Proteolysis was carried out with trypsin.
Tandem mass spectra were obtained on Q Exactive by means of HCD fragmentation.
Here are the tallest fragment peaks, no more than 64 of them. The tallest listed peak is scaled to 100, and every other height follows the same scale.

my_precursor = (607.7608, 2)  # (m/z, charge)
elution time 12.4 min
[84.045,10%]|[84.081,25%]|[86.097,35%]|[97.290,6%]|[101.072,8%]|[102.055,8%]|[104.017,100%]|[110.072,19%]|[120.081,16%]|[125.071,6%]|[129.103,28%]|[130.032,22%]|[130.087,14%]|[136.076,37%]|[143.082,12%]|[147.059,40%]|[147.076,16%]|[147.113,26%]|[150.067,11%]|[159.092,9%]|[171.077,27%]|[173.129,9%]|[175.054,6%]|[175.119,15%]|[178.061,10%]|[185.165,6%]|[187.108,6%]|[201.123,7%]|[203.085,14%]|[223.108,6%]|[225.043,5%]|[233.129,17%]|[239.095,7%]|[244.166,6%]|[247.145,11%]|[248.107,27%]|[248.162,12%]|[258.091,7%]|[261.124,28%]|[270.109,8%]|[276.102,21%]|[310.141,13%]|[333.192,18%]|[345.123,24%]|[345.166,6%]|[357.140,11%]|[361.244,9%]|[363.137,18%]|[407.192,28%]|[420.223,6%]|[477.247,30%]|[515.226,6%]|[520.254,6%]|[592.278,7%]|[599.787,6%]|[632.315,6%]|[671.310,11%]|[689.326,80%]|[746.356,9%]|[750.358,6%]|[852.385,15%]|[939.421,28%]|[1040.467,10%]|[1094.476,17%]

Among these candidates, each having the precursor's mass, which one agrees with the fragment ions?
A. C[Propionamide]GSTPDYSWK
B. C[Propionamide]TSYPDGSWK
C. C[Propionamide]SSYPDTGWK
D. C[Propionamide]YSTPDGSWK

Answer: B
Tally of matched b and y ions: 4 for A, 12 for B, 3 for C and 8 for D.

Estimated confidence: confident, 99%
Peaks accounted for: 84.081 is imm K-NH3, 129.103 is y1-H2O, 130.087 is y1-NH3, 136.076 is imm Y, 147.059 is a1, 147.113 is y1, 159.092 is imm W, 233.129 is internal-YP-CO, 248.107 is a2, 258.091 is b2-H2O, 261.124 is internal-YP, 270.109 is internal-PDG, 276.102 is b2, 333.192 is y2, 345.123 is b3-H2O, 345.166 is y6++, 357.140 is internal-PDGS, 363.137 is b3, 420.223 is y3, 477.247 is y4, 592.278 is y5, 671.310 is y6-H2O, 689.326 is y6, 852.385 is y7, 939.421 is y8, 1040.467 is y9